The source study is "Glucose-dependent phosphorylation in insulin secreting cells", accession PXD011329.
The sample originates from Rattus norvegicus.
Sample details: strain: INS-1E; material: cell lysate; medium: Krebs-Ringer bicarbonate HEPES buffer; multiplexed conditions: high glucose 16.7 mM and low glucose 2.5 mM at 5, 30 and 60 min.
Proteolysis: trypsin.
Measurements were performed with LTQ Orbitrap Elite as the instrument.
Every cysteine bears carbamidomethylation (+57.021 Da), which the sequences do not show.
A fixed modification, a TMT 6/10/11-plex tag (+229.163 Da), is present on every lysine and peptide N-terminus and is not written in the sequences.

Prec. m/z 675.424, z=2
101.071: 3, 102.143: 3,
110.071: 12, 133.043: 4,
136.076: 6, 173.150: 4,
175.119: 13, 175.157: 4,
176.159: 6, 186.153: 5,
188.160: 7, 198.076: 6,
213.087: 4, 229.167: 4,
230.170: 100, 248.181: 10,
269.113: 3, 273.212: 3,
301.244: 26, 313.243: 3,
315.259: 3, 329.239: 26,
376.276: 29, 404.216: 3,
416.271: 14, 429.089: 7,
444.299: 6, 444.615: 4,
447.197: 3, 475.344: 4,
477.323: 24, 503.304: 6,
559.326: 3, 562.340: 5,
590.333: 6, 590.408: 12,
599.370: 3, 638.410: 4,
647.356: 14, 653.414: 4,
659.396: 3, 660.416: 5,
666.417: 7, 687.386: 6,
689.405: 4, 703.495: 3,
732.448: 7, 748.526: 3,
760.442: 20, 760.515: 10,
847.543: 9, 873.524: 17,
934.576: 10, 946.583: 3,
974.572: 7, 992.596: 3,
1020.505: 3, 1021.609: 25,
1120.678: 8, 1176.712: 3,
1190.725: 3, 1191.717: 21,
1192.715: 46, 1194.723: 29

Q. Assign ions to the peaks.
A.
  230.17 whole tag
  301.24 a1
  329.24 b1
  376.28 y1
  416.27 b2
  477.32 y2
  503.30 b3
  562.34 a4
  590.33 b4
  590.41 y3
  647.36 b5
  666.42 p-H2O^2+
  703.50 y4
  732.45 a6
  760.44 b6
  760.52 y5
  847.54 y6
  873.52 b7
  934.58 y7
  946.58 a8
  974.57 b8
  1021.61 y8

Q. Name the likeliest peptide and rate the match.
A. VSSSGLLTK
ID confidence: confident, 99%

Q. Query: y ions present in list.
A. y1, y2, y3, y4, y5, y6, y7 and y8.